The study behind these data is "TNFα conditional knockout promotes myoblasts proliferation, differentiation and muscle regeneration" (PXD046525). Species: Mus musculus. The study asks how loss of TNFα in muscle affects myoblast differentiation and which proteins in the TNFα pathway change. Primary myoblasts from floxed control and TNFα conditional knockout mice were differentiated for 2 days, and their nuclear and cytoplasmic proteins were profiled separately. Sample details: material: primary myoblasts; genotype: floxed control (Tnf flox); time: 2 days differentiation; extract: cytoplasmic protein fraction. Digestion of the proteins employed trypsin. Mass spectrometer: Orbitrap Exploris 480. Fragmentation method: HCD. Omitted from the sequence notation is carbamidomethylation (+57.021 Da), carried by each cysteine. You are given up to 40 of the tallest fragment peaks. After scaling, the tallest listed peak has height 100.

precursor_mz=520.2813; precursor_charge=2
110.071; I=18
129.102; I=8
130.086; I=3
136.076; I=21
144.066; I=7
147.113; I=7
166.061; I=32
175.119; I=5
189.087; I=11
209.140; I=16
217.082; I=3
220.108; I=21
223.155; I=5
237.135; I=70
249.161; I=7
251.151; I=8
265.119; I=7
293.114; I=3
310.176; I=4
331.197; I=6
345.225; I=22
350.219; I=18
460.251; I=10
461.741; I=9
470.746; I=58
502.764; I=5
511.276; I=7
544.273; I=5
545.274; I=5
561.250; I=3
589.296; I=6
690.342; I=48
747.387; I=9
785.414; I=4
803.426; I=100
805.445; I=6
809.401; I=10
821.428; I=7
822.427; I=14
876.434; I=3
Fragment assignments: 175.12 -> y1; 345.23 -> y3; 460.25 -> y4; 589.30 -> y5; 690.34 -> y6; 803.43 -> y7; 470.75 -> y8(2+); 237.14 -> b2; 350.22 -> b3; 785.41 -> y7-H2O; 461.74 -> y8-H2O(2+); 209.14 -> a2; 511.28 -> p-H2O(2+); 223.16 -> internal-HL-CO; 251.15 -> internal-HL; 110.07 -> imm(H)
Proposed sequence: VHLTEN[Deamidated]GLR (0.99)
Calculated monoisotopic mass: 1038.5458 Da; Cleavages seen: 7 of 8; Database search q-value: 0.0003